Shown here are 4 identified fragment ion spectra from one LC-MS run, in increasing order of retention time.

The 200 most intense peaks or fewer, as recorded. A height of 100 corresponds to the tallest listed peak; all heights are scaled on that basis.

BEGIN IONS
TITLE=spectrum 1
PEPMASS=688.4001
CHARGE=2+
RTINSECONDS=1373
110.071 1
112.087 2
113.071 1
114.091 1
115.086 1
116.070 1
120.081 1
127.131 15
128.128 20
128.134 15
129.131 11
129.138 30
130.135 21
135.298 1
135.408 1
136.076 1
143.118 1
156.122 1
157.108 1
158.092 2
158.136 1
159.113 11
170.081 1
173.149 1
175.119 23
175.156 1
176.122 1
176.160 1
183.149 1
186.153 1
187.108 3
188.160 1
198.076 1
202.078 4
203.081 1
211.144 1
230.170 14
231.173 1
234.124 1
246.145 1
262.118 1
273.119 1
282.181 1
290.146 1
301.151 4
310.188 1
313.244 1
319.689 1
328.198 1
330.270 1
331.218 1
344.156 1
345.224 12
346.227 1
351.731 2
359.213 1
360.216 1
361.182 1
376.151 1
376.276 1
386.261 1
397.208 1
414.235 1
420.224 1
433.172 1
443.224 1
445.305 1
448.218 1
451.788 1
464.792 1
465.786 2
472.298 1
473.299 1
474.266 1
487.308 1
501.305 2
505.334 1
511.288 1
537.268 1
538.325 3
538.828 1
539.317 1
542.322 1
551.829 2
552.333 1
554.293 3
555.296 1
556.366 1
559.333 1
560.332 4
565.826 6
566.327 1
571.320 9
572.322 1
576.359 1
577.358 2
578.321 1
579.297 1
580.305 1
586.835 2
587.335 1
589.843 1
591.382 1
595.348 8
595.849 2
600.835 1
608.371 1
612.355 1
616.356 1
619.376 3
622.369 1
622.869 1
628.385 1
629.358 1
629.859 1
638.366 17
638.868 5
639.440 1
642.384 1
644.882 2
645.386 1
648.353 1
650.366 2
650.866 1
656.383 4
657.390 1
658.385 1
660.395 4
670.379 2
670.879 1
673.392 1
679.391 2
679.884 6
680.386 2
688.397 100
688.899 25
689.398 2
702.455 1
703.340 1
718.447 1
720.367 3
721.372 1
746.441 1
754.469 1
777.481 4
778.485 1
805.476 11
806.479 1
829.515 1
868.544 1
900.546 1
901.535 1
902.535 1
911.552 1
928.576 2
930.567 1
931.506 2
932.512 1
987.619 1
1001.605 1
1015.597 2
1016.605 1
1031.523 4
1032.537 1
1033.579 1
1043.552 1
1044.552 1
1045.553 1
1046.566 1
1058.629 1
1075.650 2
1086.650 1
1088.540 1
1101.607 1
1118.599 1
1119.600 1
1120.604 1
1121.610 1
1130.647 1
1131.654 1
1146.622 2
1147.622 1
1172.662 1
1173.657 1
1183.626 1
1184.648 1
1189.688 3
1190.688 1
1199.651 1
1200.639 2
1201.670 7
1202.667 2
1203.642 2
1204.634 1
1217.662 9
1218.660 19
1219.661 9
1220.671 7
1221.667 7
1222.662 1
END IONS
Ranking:
1. SVNFK[TMT6plex]PLADR: almost certain
Explained intensity: 66% | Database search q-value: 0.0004 | Measured neutral mass: 1374.786 Da
Assignments: immonium R-NH3 = 112.087 | immonium F = 120.081 | tag reporter = 127.131 | tag reporter = 128.128 | tag reporter = 128.134 | tag reporter = 129.131 | tag reporter = 129.138 | tag reporter = 130.135 | y1-H2O = 157.108 | y1-NH3 = 158.092 | a2 = 159.113 | y1 = 175.119 | y1 iso1 = 176.122 | int(PL-CO) = 183.149 | b2 = 187.108 | int(PL) = 211.144 | intact tag = 230.170 | intact tag iso1 = 231.173 | int(NF-CO) = 234.124 | int(NF) = 262.118 | y2-NH3 = 273.119 | int(PLA) = 282.181 | y2 = 290.146 | b3 = 301.151 | y3-NH3 = 344.156 | y3 = 361.182 | int(PLAD) = 397.208 | a4 = 420.224 | b4 = 448.218 | y6^2 = 464.792 | y4 = 474.266 | int(FK[TMT6plex]) = 505.334 | y7^2 = 538.325 | y7^2 iso1 = 538.828 | y5-NH3 = 554.293 | y5-NH3 iso1 = 555.296 | y5 = 571.320 | y5 iso1 = 572.322 | y8-NH3^2 = 586.835 | y8-NH3^2 iso1 = 587.335 | y8^2 = 595.348 | y8^2 iso1 = 595.849 | int(NFK[TMT6plex]) = 619.376 | int(K[TMT6plex]PLA) = 639.440 | y9^2 = 644.882 | y9^2 iso1 = 645.386 | prec-H2O^2 = 679.391 | prec-NH3^2 = 679.884 | prec-NH3^2 iso1 = 680.386 | prec^2 = 688.397 | prec^2 iso1 = 688.899 | prec^2 iso2 = 689.398 | int(VNFK[TMT6plex]) = 718.447 | a5 = 777.481 | a5 iso1 = 778.485 | b5 = 805.476 | b5 iso1 = 806.479 | y6-NH3 = 911.552 | y6 = 928.576 | y7 = 1075.650 | b8 = 1086.650 | y8-NH3 = 1172.662 | y8-NH3 iso1 = 1173.657 | b9-NH3 = 1184.648 | y8 = 1189.688 | y8 iso1 = 1190.688 | b9 = 1201.670 | b9 iso1 = 1202.667

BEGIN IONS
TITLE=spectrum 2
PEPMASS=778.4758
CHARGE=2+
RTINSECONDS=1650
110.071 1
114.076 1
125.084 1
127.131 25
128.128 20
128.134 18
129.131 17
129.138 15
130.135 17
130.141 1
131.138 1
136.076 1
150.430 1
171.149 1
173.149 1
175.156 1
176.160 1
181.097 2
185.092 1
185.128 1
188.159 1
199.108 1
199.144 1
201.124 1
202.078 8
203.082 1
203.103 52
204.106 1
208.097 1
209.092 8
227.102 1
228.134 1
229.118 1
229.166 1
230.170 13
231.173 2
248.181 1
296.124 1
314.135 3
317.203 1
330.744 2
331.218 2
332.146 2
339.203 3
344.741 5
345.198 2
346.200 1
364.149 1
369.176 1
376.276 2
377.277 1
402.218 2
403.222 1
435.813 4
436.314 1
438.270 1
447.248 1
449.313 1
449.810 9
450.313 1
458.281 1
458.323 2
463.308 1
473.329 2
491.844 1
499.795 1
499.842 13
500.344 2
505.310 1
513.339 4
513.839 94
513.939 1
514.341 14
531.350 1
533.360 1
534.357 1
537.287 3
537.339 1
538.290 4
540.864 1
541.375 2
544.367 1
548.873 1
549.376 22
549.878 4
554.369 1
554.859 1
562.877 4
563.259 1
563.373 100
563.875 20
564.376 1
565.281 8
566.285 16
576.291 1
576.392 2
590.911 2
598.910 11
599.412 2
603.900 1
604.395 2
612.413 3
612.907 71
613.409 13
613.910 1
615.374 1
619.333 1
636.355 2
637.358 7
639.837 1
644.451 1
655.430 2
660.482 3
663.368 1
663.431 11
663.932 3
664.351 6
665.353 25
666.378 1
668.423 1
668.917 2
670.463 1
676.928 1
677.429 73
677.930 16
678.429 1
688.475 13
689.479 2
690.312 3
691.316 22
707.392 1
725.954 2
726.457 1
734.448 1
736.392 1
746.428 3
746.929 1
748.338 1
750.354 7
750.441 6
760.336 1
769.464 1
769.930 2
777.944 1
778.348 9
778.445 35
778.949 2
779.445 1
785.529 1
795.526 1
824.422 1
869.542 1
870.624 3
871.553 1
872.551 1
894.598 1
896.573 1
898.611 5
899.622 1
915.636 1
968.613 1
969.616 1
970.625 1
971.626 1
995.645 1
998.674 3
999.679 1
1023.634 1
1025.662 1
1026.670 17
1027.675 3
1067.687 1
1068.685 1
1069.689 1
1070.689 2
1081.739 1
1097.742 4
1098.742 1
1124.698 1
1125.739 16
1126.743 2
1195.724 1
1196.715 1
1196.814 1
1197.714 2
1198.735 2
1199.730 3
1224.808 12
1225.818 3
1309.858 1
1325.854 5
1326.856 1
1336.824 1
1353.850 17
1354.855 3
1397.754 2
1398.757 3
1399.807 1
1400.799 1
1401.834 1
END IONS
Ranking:
1. [TMT6plex]-TK[TMT6plex]PLQVVEPS: almost certain
Explained intensity: 67% | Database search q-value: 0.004 | Measured neutral mass: 1554.937 Da
Assignments: tag reporter = 127.131 | tag reporter = 128.128 | tag reporter = 128.134 | tag reporter = 129.131 | tag reporter = 129.138 | tag reporter = 130.135 | tag reporter = 130.141 | tag reporter = 131.138 | int(VV-CO) = 171.149 | y2-H2O = 185.092 | int(EP-CO) = 199.108 | int(VV) = 199.144 | int(VE-CO) = 201.124 | y2 = 203.103 | y2 iso1 = 204.106 | int(EP-H2O) = 209.092 | int(EP) = 227.102 | int(QV) = 228.134 | int(VE) = 229.118 | intact tag = 230.170 | intact tag iso1 = 231.173 | y3-H2O = 314.135 | b1 = 331.218 | y3 = 332.146 | int(PLQ) = 339.203 | int(PLQV) = 438.270 | b5^2 = 513.839 | b5^2 iso1 = 514.341 | int(PLQVV) = 537.339 | b6-H2O^2 = 554.369 | b6-NH3^2 = 554.859 | b6^2 = 563.373 | b6^2 iso1 = 563.875 | b6^2 iso2 = 564.376 | b7-H2O^2 = 603.900 | b7-NH3^2 = 604.395 | b7^2 = 612.907 | b7^2 iso1 = 613.409 | b7^2 iso2 = 613.910 | a2 = 660.482 | int(PLQVVE) = 666.378 | b8-H2O^2 = 668.423 | b8-NH3^2 = 668.917 | b2-H2O = 670.463 | b8^2 = 677.429 | b8^2 iso1 = 677.930 | b8^2 iso2 = 678.429 | b2 = 688.475 | b2 iso1 = 689.479 | b9^2 = 725.954 | b9^2 iso1 = 726.457 | prec-H2O^2 = 769.464 | b3 = 785.529 | b4 = 898.611 | b4 iso1 = 899.622 | a5 = 998.674 | a5 iso1 = 999.679 | b5 = 1026.670 | b5 iso1 = 1027.675 | a6 = 1097.742 | a6 iso1 = 1098.742 | b6 = 1125.739 | b6 iso1 = 1126.743 | a7 = 1196.814 | b7 = 1224.808 | b7 iso1 = 1225.818 | a8 = 1325.854 | a8 iso1 = 1326.856 | b8-NH3 = 1336.824 | b8 = 1353.850 | b8 iso1 = 1354.855

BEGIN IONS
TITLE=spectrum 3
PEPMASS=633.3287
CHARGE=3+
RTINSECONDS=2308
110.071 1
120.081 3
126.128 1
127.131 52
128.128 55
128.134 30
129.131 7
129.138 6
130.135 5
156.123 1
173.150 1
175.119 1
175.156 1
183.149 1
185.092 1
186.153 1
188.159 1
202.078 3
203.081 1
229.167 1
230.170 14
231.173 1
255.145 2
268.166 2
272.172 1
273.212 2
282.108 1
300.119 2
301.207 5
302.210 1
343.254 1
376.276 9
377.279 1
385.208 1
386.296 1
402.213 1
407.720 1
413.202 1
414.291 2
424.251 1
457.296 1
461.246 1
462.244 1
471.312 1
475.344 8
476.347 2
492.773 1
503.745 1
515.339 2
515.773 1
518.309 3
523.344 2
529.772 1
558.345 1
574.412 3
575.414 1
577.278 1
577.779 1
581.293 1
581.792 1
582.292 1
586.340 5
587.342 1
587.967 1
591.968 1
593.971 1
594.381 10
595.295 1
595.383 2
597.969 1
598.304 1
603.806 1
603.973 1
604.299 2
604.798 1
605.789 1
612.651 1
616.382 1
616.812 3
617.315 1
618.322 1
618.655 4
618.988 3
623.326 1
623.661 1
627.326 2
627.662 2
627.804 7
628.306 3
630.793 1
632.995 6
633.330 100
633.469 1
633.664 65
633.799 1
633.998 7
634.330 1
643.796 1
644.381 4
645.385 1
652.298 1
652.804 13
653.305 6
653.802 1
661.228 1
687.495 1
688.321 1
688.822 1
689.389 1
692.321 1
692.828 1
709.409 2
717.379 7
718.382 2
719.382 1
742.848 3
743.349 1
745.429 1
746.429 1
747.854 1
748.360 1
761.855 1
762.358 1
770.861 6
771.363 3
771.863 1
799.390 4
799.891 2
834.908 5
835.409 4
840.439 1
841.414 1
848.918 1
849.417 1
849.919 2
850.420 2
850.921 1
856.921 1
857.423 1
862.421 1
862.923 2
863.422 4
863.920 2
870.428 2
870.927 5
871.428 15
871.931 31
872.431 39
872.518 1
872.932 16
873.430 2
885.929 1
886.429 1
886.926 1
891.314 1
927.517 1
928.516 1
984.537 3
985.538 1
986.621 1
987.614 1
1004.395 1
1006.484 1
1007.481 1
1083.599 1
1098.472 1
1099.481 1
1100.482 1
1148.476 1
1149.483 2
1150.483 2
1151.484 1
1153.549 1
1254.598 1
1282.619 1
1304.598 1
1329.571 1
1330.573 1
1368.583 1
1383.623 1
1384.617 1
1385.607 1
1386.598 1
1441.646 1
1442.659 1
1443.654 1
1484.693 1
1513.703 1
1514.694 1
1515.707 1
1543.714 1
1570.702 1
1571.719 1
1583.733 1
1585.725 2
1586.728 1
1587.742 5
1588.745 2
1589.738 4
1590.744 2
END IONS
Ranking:
1. [TMT6plex]-AITETFGSMDAFK[TMT6plex], carrying a sodium ion in place of a proton (+21.982 Da) at an undetermined site: highly likely
Measured neutral mass: 1896.964 Da
Assignments: immonium F = 120.081 | tag reporter = 126.128 | tag reporter = 127.131 | tag reporter = 128.128 | tag reporter = 128.134 | tag reporter = 129.131 | tag reporter = 129.138 | tag reporter = 130.135 | intact tag = 230.170 | intact tag iso1 = 231.173 | a1 = 273.212 | b1 = 301.207 | b1 iso1 = 302.210 | y1 = 376.276 | y1 iso1 = 377.279 | a2 = 386.296 | b2 = 414.291 | y7^2 = 503.745 | b3 = 515.339 | y2 = 523.344 | y8^2 = 577.278 | y8^2 iso1 = 577.779 | y3 = 594.381 | y3 iso1 = 595.383 | a4 = 616.382 | prec-H2O^3 = 627.326 | prec-H2O^3 iso1 = 627.662 | y9^2 = 627.804 | y9^2 iso1 = 628.306 | prec^3 = 633.330 | prec^3 iso1 = 633.664 | prec^3 iso2 = 633.998 | prec^3 iso3 = 634.330 | b4 = 644.381 | b4 iso1 = 645.385 | y10^2 = 692.321 | y10^2 iso1 = 692.828 | y11^2 = 742.848 | y11^2 iso1 = 743.349 | b5 = 745.429 | b5 iso1 = 746.429 | y12^2 = 799.390 | y12^2 iso1 = 799.891 | y7 = 1006.484 | y7 iso1 = 1007.481 | y8 = 1153.549 | y9 = 1254.598 | b10 = 1304.598 | y11 = 1484.693

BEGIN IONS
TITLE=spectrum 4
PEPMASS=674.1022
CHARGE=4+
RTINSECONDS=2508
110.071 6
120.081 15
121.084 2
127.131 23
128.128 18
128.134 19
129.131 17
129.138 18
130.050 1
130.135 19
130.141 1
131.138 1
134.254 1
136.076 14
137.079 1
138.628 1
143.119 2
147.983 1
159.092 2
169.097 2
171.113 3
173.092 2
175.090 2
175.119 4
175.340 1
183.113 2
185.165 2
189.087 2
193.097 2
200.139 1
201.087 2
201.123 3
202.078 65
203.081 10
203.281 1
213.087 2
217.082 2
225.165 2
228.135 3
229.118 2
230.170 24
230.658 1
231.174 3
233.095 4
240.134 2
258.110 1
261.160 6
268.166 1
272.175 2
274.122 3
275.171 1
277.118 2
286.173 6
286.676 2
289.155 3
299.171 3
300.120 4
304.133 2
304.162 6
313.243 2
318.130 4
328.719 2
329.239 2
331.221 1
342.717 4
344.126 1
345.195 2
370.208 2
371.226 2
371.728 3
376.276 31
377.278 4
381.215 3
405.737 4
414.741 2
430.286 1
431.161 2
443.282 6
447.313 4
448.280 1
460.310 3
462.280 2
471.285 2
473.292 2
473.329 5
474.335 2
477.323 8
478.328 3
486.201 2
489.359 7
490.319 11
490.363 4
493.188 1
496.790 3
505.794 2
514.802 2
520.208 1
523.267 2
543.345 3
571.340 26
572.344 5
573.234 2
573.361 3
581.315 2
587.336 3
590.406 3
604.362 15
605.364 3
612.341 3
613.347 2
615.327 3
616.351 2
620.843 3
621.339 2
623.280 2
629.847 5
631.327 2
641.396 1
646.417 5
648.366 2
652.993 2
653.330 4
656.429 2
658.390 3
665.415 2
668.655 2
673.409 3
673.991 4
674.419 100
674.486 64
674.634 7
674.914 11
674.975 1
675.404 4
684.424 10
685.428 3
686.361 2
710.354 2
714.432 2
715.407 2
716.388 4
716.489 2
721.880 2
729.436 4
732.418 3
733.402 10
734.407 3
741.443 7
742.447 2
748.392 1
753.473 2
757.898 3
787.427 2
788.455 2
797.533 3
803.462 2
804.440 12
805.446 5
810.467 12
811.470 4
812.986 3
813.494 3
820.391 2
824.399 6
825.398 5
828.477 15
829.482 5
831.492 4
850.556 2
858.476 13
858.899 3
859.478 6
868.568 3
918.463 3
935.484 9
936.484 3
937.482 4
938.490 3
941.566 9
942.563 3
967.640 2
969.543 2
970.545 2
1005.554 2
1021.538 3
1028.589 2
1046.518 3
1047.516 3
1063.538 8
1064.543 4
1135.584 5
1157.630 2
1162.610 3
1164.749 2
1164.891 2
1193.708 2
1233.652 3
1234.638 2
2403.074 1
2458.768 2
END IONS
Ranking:
1. [TMT6plex]-VNQIGSLSETMAAVQMAQ[Deamidated]NNK[TMT6plex]: almost certain
Explained intensity: 40% | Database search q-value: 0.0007 | Measured neutral mass: 2692.380 Da
Assignments: tag reporter = 127.131 | tag reporter = 128.128 | tag reporter = 128.134 | tag reporter = 129.131 | tag reporter = 129.138 | tag reporter = 130.135 | tag reporter = 130.141 | tag reporter = 131.138 | intact tag = 230.170 | intact tag iso1 = 231.174 | int(MAA) = 274.122 | int(QIG) = 299.171 | int(SET-H2O) = 300.120 | int(TMA) = 304.133 | int(SET) = 318.130 | b1 = 329.239 | int(AAVQ) = 370.208 | int(IGSL) = 371.226 | y1 = 376.276 | y1 iso1 = 377.278 | b2 = 443.282 | y2-NH3 = 473.292 | y2 = 490.319 | a3 = 543.345 | b3 = 571.340 | b3 iso1 = 572.344 | y3-NH3 = 587.336 | y3 = 604.362 | y3 iso1 = 605.364 | a4 = 656.429 | b4 = 684.424 | b4 iso1 = 685.428 | y4 = 733.402 | y4 iso1 = 734.407 | b5 = 741.443 | b5 iso1 = 742.447 | y5 = 804.440 | y5 iso1 = 805.446 | b6-H2O = 810.467 | b6-H2O iso1 = 811.470 | y13-H2O^2 = 824.399 | b6 = 828.477 | b6 iso1 = 829.482 | y6-NH3 = 918.463 | y6 = 935.484 | y6 iso1 = 936.484 | b7 = 941.566 | b7 iso1 = 942.563 | b8 = 1028.589 | y7-NH3 = 1046.518 | y7-NH3 iso1 = 1047.516 | y7 = 1063.538 | y7 iso1 = 1064.543 | b9 = 1157.630 | y8 = 1162.610 | y9 = 1233.652

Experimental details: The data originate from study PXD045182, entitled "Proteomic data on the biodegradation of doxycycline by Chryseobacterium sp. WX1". The origin of the sample is Chryseobacterium sp. P567. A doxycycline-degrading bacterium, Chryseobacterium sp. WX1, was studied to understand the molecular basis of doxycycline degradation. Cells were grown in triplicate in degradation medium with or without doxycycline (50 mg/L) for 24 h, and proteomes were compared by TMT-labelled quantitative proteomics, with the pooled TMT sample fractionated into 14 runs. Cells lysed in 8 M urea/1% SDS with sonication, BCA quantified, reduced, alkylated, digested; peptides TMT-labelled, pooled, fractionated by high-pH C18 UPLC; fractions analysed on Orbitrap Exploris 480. Sample conditions: strain: WX1; material: cells; time: 24 h; medium: doxycycline degradation medium. The digestion used trypsin. Recorded with HCD fragmentation (instrument: Orbitrap Exploris 480).